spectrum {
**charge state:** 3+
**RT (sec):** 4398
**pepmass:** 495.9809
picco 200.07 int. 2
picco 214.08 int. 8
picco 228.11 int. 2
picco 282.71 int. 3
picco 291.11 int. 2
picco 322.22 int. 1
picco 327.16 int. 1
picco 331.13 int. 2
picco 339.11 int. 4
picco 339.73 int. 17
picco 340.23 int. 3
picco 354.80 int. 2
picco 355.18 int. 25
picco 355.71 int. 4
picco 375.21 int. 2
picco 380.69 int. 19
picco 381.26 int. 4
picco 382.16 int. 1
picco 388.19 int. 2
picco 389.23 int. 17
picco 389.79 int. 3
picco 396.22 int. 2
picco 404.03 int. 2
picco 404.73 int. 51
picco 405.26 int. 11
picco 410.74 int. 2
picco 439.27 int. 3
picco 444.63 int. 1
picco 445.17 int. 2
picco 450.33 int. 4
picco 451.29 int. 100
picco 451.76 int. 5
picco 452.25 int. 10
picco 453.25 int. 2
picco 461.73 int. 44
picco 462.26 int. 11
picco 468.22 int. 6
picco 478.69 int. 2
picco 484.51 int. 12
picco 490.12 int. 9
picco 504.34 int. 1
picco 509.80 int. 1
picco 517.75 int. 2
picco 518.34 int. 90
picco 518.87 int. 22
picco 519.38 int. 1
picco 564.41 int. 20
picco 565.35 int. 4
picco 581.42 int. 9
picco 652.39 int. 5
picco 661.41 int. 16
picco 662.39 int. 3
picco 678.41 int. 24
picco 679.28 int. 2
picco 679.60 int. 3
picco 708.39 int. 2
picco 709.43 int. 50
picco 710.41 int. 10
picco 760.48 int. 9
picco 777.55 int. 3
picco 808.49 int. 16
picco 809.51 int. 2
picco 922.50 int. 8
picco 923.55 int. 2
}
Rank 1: (tmtpro)-YLQVNLK(tmtpro) [99%]
Mods: a TMTpro tag on the N-terminus and a TMTpro tag on K7 | Formula: C57[13C]14H118N12[15N]4O17 | Precursor error: -0.2 ppm | Bond coverage: 6 of 6 | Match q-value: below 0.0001 | Protein match: Small ribosomal subunit protein uS4 (rpsD, A0A291Q476) | Location: 168-174 | Taxon: Streptomyces formicae | Measured neutral mass: 1484.921 Da | Residues the ladder does not order: none
Fragment assignments: 282.71 [y2++]; 339.73 [y3++]; 355.18 [b3++]; 389.23 [y4++]; 404.73 [b4++]; 451.29 [y1]; 461.73 [b5++]; 468.22 [b1]; 490.12 [precursor-H2O+++]; 518.34 [b6++]; 564.41 [y2]; 565.35 [y2 M+1]; 581.42 [b2]; 661.41 [y3-NH3]; 662.39 [y3-NH3 M+1]; 678.41 [y3]; 679.28 [y3 M+1]; 709.43 [b3]; 710.41 [b3 M+1]; 760.48 [y4-NH3]; 777.55 [y4]; 808.49 [b4]; 809.51 [b4 M+1]; 922.50 [b5]; 923.55 [b5 M+1]

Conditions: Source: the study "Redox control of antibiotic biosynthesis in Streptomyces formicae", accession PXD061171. Sample organism: Streptomyces formicae. Recorded for this sample: material: whole-cell biomass; medium: SFM agar; time: 5 days growth. For digestion, trypsin was used. Run on Orbitrap Eclipse, fragmented with CID. Fragment masses are of low resolution, good to about 0.5 m/z.